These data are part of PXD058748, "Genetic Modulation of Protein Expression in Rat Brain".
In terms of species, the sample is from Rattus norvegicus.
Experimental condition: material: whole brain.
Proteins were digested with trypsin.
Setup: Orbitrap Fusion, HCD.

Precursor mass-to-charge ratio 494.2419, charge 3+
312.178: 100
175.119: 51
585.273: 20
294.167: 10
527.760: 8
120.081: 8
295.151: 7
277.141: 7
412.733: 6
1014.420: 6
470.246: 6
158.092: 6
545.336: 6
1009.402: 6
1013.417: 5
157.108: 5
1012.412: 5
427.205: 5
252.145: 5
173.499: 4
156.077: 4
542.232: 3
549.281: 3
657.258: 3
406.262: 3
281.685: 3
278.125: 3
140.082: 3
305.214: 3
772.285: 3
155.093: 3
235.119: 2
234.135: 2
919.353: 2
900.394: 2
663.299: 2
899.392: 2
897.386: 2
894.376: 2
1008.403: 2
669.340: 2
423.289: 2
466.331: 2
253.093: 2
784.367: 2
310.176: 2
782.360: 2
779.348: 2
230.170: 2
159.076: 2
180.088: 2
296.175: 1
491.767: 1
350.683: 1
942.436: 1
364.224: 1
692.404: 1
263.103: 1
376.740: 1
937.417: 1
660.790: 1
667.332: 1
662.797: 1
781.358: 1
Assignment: (+304.21)-TRFDDDDHR
Estimated probability: 99%
Monoisotopic mass: 1479.7027 Da | Intensity explained: 72% | Bond coverage: 8 of 8 | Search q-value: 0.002 | Observed mass: 1479.704 Da
Ion assignments:
- 312.178: y2
- 175.119: y1
- 585.273: b7++
- 294.167: y2-H2O
- 527.760: b6++
- 120.081: immonium F
- 295.151: y2-NH3
- 412.733: b4++
- 470.246: b5++
- 158.092: y1-NH3
- 545.336: b2-NH3
- 157.108: y1-H2O
- 427.205: y3
- 542.232: y4
- 657.258: y5
- 406.262: b1
- 281.685: b2++
- 305.214: tag ion
- 772.285: y6
- 919.353: y7
- 253.093: DH internal
- 692.404: b3-NH3
- 263.103: y4-NH3++